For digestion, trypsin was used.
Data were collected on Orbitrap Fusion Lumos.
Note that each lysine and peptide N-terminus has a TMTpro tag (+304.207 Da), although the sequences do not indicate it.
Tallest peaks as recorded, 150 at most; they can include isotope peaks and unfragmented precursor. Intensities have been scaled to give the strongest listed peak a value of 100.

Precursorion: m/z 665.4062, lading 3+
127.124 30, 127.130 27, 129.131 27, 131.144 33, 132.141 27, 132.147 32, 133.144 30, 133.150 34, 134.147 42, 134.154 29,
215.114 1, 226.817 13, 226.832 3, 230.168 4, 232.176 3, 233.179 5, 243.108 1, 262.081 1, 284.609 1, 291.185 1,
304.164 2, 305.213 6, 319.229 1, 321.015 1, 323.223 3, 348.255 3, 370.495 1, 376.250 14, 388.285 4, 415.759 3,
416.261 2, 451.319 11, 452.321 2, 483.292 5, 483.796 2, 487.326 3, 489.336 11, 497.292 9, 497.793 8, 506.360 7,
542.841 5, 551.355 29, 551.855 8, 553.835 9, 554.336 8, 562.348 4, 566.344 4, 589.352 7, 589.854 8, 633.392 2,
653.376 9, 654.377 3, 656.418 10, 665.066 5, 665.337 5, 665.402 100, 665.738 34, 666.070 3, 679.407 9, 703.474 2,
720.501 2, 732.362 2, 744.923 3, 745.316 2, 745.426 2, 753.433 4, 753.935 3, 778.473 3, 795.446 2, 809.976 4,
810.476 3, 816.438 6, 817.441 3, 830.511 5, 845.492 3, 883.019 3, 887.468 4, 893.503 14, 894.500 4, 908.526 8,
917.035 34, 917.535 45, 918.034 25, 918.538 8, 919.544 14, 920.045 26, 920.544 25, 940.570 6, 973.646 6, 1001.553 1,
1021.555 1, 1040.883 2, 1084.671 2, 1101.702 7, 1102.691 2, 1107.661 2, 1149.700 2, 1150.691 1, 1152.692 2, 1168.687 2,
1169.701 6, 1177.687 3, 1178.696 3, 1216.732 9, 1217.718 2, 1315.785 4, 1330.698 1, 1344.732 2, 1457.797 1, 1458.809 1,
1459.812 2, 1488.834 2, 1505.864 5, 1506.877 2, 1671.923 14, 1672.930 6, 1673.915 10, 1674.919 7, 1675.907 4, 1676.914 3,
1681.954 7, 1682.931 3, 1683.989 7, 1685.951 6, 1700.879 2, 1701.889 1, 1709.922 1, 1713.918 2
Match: AIW(+3.99)VDQGPVLKR
P(correct): 0.90
Chemical formula: C79[13C]14H154N20[15N]4O23
Cleavages seen: 7 of 11
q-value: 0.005
Protein match: Large ribosomal subunit protein uL22 (rplV, Q6MJ19)
Position in protein: 73-84
Species: Bdellovibrio bacteriovorus
Order not shown by the fragments: G7-V9, L10-R12
Marked peaks: [(720.501, "y3"), (973.646, "y6"), (487.326, "y6 2+"), (1101.702, "y7"), (551.355, "y7 2+"), (1216.732, "y8"), (1315.785, "y9"), (1505.864, "y10"), (753.433, "y10 2+"), (809.976, "y11 2+"), (376.250, "b1"), (489.336, "b2"), (679.407, "b3"), (778.473, "b4"), (893.503, "b5"), (1021.555, "b6"), (703.474, "y3-NH3"), (1084.671, "y7-NH3"), (542.841, "y7-NH3 2+"), (1488.834, "y10-NH3"), (744.923, "y10-NH3 2+"), (348.255, "a1"), (665.402, "precursor 3+"), (305.213, "whole tag"), (127.124, "reporter"), (127.130, "reporter"), (129.131, "reporter"), (131.144, "reporter"), (132.141, "reporter"), (132.147, "reporter"), (133.144, "reporter"), (133.150, "reporter"), (134.147, "reporter"), (134.154, "reporter"), (551.855, "y7 2+ iso1"), (665.738, "precursor 3+ iso1"), (666.070, "precursor 3+ iso2"), (745.426, "y10-NH3 2+ iso1"), (753.935, "y10 2+ iso1"), (810.476, "y11 2+ iso1"), (894.500, "b5 iso1"), (1506.877, "y10 iso1")]